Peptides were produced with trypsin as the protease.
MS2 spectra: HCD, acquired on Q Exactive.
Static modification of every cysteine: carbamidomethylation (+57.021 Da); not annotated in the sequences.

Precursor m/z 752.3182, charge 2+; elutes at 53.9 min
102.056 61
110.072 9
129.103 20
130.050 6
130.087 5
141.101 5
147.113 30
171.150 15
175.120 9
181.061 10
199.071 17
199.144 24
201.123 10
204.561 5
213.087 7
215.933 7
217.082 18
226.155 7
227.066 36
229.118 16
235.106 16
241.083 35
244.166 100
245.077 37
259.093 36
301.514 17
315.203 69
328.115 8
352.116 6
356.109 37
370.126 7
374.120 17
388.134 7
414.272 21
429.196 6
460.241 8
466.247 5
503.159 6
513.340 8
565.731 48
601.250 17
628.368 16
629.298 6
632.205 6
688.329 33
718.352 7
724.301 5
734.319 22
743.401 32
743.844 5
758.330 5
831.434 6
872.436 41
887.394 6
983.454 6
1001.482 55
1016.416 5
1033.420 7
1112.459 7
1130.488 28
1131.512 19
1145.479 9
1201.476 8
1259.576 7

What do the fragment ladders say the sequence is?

The precursor has m/z 752.3182 and charge 2+, which gives a neutral mass of 1502.622 Da.

y ladder as read from the C-terminus, with water plus a proton (19.018) as the base:
y1 147.113: +128.095 = K
y2 244.166: +97.053 = P
y3 315.203: +71.037 = A
y4 414.272: +99.069 = V
y5 513.340: +99.068 = V
y6 628.368: +115.028 = D
y7 743.401: +115.033 = D
y8 872.436: +129.035 = E
y9 1001.482: +129.046 = E
y11 1259.576: +258.094 = a gap consistent with E + E
From the end of the y ladder to the whole peptide (MH+): 244.05 = a mass that would fit D + E

For the b series, read from the N-terminus and start from a proton (1.007):
b2 245.077: +244.070 = a mass that would fit D + E, or M(+15.99) + P
b3 374.120: +129.043 = E
b4 503.159: +129.039 = E
b5 632.205: +129.046 = E

Result: <gap 244.070>EEEEDDVVAPK, incomplete where a mass is shown.

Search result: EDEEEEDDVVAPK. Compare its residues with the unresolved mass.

244.070 = ED (calculated 244.070)
The whole peptide comes to 1502.626 Da, against 1502.622 measured.

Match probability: 0.99
Fragment annotation: 102.056 a1, 129.103 y1-H2O, 130.087 y1-NH3, 147.113 y1, 171.150 internal-VV-CO, 199.144 internal-VV, 217.082 a2, 226.155 y2-H2O, 227.066 b2-H2O, 241.083 internal-EE-H2O, 244.166 y2, 245.077 b2, 259.093 internal-EE, 315.203 y3, 356.109 b3-H2O, 370.126 internal-EEE-H2O, 374.120 b3, 388.134 internal-EEE, 414.272 y4, 429.196 internal-DDVV, 503.159 b4, 513.340 y5, 628.368 y6, 632.205 b5, 743.401 y7, 872.436 y8, 1001.482 y9, 1259.576 y11